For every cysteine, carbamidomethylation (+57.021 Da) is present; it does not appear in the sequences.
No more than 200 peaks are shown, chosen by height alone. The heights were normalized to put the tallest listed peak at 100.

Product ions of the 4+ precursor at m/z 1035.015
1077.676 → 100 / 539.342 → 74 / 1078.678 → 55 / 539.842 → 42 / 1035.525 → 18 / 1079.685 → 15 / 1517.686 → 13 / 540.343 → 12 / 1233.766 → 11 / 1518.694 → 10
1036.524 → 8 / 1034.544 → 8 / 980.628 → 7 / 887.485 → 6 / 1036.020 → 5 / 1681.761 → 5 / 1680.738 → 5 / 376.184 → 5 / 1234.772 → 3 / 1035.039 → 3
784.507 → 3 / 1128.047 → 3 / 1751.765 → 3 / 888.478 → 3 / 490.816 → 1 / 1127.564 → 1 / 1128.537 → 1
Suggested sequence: EVFIYNVADHEEAYAETDSQGISYTAGVPPVAAALLVAR, uncertain, 60%
Neutral mass: 4136.031 Da
Annotation: 376.184 is b_3, 490.816 is y_10++, 539.342 is y_11++, 539.842 is y_11++ iso1, 540.343 is y_11++ iso2, 784.507 is y_8, 980.628 is y_10, 1077.676 is y_11, 1078.678 is y_11 iso1, 1079.685 is y_11 iso2, 1233.766 is y_13, 1234.772 is y_13 iso1, 1517.686 is b_13, 1518.694 is b_13 iso1, 1680.738 is b_14, 1751.765 is b_15

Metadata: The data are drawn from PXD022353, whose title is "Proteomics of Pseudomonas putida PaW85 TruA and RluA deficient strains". The origin of the sample is Pseudomonas putida KT2440. Sample conditions: strain: PaW85 (KT2440 isogenic); material: whole cells; genotype: rluA deletion; medium: M9 glucose + casamino acids; time: mid-log phase. Protein digestion was performed with trypsin. Mass spectrometer: LTQ Orbitrap XL.